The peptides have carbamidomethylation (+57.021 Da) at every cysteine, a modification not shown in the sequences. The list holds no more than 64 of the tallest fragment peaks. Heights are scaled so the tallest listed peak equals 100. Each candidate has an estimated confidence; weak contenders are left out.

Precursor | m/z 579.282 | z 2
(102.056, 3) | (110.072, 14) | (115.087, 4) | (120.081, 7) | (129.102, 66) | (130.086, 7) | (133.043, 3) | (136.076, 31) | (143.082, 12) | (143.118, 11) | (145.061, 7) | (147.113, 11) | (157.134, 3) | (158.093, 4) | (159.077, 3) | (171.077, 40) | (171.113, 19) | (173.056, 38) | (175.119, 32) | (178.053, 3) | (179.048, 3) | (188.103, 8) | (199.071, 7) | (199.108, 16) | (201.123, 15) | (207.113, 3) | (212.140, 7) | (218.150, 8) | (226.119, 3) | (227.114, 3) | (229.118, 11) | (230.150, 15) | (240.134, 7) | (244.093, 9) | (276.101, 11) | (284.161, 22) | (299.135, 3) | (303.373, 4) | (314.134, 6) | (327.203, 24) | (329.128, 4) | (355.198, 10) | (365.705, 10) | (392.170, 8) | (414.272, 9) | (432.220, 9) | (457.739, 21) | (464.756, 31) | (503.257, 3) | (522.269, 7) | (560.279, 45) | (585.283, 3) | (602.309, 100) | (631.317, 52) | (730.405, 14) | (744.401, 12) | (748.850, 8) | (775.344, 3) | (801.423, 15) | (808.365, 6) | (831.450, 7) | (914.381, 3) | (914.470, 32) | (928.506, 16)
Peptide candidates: {"DGAP[Oxidation]GLAGAAGER": "probable"}
Identified fragments:
y1: 175.12
y4: 432.22
y5: 503.26
y6: 560.28
y7: 631.32
y8: 744.40
y9: 801.42
y10: 914.47
y10^2: 457.74
b2: 173.06
b3: 244.09
y1-NH3: 158.09
a2: 145.06
int P[Oxidation]GL: 284.16
int GAP[Oxidation]G: 299.14
int AP[Oxidation]GL: 355.20
Imm-E: 102.06

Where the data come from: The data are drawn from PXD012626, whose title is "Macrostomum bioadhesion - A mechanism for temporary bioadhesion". Origin (species): Macrostomum lignano. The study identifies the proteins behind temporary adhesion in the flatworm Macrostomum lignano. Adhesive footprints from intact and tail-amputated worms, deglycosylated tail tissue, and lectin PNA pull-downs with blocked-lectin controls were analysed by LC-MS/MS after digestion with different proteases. Conditions of this sample: strain: DV1; material: tail tissue; extract: deglycosylated. The protease here was trypsin. Measured on Q Exactive (HCD).